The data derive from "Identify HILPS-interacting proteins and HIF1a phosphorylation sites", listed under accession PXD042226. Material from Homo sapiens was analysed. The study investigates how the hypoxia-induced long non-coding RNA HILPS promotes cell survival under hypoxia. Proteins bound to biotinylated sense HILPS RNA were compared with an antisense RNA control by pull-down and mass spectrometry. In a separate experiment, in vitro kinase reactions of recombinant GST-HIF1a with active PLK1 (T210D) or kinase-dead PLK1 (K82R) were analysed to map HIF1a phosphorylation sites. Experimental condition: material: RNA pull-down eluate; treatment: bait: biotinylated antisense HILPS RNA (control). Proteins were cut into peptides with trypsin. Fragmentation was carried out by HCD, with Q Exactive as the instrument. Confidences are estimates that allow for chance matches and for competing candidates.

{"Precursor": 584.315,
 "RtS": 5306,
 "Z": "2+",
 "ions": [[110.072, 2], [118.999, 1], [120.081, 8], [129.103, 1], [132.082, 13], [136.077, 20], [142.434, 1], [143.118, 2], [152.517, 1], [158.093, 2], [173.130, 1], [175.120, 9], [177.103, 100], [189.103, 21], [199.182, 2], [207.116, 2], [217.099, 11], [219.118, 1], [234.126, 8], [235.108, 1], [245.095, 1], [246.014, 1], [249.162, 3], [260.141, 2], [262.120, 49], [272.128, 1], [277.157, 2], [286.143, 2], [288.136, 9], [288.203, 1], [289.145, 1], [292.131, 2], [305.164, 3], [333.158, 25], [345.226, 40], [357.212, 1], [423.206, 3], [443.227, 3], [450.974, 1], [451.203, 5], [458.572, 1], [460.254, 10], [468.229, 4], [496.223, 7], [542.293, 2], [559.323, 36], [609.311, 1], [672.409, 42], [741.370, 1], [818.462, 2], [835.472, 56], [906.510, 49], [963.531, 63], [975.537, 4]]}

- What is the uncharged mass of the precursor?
  Using (m/z − 1.00728) × 2, the mass is 1166.615 Da.

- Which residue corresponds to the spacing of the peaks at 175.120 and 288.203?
  The spacing comes out at 113.083. That corresponds to leucine or isoleucine (L/I), residue mass 113.084.

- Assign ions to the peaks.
  175.120 is y1+ +R; 288.203 is y2+ +L; 345.226 is y3+ +G; 460.254 is y4+ +D; 559.323 is y5+ +V; 672.409 is y6+ +I; 835.472 is y7+ +Y; 906.510 is y8+ +A; 963.531 is y9+ +G; 262.120 is b2+ +[Carbamidomethyl]-FG; 333.158 is b3+ +A; 496.223 is b4+ +Y; 609.311 is b5+ +I; 158.093 is y1-NH3+; 443.227 is y4-NH3+; 542.293 is y5-NH3+; 177.103 is a1+; 234.126 is a2+; 305.164 is a3+; 468.229 is a4+; 207.116 is internal-AY-CO; 235.108 is internal-AY; 249.162 is internal-YI-CO; 277.157 is internal-YI; 286.143 is internal-DGL; 292.131 is internal-GAY; 120.081 is F immonium; 136.077 is Y immonium

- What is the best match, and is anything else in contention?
  [Carbamidomethyl]-FGAYIVDGLR
Confidence: 85%
Alternative assignments: nothing close

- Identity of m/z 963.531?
  m/z 963.531 is identified as y9+, representing the last 9 residues (GAYIVDGLR), charge 1+.

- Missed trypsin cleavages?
  No site was missed.